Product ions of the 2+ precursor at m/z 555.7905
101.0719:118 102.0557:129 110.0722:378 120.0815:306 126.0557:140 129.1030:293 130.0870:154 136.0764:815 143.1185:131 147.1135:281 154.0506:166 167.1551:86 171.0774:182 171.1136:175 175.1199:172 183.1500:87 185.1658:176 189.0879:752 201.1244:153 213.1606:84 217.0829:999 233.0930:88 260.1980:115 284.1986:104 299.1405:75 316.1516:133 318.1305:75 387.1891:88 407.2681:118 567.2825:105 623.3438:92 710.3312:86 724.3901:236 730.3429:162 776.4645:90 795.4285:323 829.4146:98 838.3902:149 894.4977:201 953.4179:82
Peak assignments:
ion	m/z
y1 +K	147.11
y2 +L	260.20
y3 +F	407.27
y5 +TD	623.34
y6 +T	724.39
y7 +A	795.43
y8 +V	894.50
b2 +SE	217.08
b3 +V	316.15
b4 +A	387.19
y1-H2O	129.10
y1-NH3	130.09
a2	189.09
internal VA-CO	143.12
internal VA	171.11
internal TTD	318.13
E immonium	102.06
F immonium	120.08
Proposed sequence: SEVATTDFLK, 99%
Modifications: none
Molecular formula: C49H79N11O18
Calculated monoisotopic mass: 1109.5605 Da
Intensity explained: 56%
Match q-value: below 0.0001
Protein match: Altered inheritance of mitochondria protein 9, mitochondrial (AIM9, Q5A922)
Taxon: Candida albicans

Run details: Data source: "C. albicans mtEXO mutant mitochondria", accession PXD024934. Species: Candida albicans. Sample conditions: material: isolated mitochondria; extract: FASP trypsin digest. The digest was prepared with trypsin. Recorded with HCD fragmentation (instrument: LTQ Orbitrap Elite).